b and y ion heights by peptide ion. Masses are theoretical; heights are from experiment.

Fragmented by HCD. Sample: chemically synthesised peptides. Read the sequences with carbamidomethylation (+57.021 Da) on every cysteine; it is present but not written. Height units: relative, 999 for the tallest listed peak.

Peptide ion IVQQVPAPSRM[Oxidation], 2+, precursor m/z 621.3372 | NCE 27
213.160	40	b2
337.668	40	y6^2
341.218	90	b3
469.277	150	b4
506.239	120	y4
515.261	30	y9^2
568.345	170	b5
577.276	20	y5
674.329	999	y6
773.397	100	y7
901.456	80	y8
1029.515	40	y9

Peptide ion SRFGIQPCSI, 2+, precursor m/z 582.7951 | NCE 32
132.102	60	y1
219.134	130	y2
244.140	30	b2
345.190	50	b6^2
379.165	60	y3
391.209	10	b3
393.716	40	b7^2
448.230	30	b4
476.217	300	y4
561.314	190	b5
689.373	999	b6
946.456	100	b8
1033.488	40	b9

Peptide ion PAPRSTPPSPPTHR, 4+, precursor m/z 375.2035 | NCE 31
169.097	160	b2
175.119	250	y1
255.643	80	y4^2
304.169	270	y5^2
305.669	390	b6^2
312.178	110	y2
354.195	380	b7^2
402.722	140	b8^2
413.226	230	y3
446.238	160	b9^2
495.262	40	y9^2
510.278	999	y4
607.331	230	y5
610.331	210	b6
694.363	60	y6
707.383	20	b7
791.416	30	y7